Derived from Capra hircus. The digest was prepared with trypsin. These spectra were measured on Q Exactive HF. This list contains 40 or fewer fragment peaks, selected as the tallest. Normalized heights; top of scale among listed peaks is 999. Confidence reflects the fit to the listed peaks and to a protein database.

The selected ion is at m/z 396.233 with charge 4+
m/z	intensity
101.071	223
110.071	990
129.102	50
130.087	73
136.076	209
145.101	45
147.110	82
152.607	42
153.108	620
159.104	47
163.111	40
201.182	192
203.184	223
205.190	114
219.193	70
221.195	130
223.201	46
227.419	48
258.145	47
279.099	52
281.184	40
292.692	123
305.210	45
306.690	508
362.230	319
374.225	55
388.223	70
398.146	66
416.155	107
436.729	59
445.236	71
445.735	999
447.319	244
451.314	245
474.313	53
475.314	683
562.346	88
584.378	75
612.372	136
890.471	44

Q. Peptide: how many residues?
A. 8 amino acid residues.

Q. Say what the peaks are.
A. y1 +K(+304.21) at 451.314, b1 +(+304.21)-G at 362.230, b2 +L at 475.314, b3 +H at 612.372, b3^2+ at 306.690, b4^2+ +Y at 388.223, b5 +D at 890.471, b5^2+ at 445.735, y2-NH3 at 562.346, b5-H2O^2+ at 436.729, a2 at 447.319, a3 at 584.378, internal HYD at 416.155, Q immonium at 101.071, H immonium at 110.071, Y immonium at 136.076, whole tag at 305.210

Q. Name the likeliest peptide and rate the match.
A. {"(+304.21)-GLHYDIQK(+304.21)": 0.99}